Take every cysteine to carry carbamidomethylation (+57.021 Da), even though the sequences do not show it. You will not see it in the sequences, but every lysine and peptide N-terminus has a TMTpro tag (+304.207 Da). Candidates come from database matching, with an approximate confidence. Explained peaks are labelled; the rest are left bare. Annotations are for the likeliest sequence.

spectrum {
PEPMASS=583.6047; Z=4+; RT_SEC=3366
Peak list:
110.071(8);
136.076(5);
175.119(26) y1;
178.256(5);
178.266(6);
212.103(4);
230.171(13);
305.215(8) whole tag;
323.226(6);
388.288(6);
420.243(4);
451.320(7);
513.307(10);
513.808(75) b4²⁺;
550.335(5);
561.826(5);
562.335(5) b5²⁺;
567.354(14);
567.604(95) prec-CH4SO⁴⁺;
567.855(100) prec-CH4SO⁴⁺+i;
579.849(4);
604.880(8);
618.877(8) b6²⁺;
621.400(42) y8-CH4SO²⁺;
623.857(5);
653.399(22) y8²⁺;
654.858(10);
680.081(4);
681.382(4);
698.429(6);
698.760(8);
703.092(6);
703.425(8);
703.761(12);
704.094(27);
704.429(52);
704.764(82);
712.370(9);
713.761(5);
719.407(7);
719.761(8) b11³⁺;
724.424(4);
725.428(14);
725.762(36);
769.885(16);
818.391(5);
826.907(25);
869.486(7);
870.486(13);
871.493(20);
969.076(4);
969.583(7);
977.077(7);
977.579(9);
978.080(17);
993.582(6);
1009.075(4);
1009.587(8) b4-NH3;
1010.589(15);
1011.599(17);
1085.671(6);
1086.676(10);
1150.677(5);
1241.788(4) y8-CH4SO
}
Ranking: {"SKSDPIM[+15.9949]LLKDR": "fairly high, 90%"}
Elemental formula: C84[13C]21H182N20[15N]6O29S
Monoisotopic mass: 2330.3813 Da
Precursor neutral mass: 2330.390 Da
Residues the ladder does not order: S1-D4, M7-D11

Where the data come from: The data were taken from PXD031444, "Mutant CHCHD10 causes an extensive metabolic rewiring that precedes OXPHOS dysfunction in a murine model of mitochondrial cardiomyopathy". organism=Mus musculus. The sample: material: heart. Protein digestion was performed with trypsin. For these measurements the instrument was Orbitrap Fusion Lumos and fragmentation was done by HCD.